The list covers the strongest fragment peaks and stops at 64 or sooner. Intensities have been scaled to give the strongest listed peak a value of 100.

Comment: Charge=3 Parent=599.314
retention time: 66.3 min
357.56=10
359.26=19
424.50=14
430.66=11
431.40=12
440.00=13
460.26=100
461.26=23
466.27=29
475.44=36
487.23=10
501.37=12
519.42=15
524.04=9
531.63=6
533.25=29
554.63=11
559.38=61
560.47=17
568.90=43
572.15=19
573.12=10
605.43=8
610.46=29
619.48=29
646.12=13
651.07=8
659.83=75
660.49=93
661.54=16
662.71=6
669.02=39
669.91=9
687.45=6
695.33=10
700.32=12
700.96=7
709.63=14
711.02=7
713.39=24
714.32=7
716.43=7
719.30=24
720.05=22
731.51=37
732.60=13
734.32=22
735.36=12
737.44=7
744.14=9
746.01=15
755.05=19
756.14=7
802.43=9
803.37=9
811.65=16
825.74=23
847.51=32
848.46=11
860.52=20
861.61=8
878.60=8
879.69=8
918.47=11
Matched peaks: 359.26 (y3+) | 440.00 (y8++) | 460.26 (y4+) | 461.26 (y4+ isotope) | 475.44 (y9++) | 533.25 (b9++) | 559.38 (y5+) | 560.47 (y5+ isotope) | 568.90 (b10++) | 619.48 (b11++) | 659.83 (b12-H2O++) | 660.49 (y6+) | 661.54 (y6+ isotope) | 669.02 (b12++) | 709.63 (y13++) | 716.43 (b6-H2O+) | 719.30 (b13++) | 731.51 (y7+) | 732.60 (y7+ isotope) | 734.32 (b6+) | 735.36 (b6+ isotope) | 755.05 (b14++) | 811.65 (b15++) | 847.51 (b7+) | 848.46 (b7+ isotope) | 878.60 (y8+) | 918.47 (b8+)
Candidates, best first: {"KYSPEEIAM[+15.9949]ATVTALR": "confident, 99%"}
Modified residues: oxidation on M9; Molecular formula: C78H130N20O26S; Share of listed intensity explained: 64%; Cleavages seen: 11 of 15; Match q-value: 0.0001; Measured neutral mass: 1794.920 Da; Order not shown by the fragments: K1-S3, P4-E6

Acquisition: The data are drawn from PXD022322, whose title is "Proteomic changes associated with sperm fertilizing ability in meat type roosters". The sample was obtained from Gallus gallus. Recorded for this sample: material: spermatozoa. The digesting enzyme was trypsin. Instrument of acquisition: LTQ Orbitrap Velos. Fragment m/z values are accurate only to about 0.5.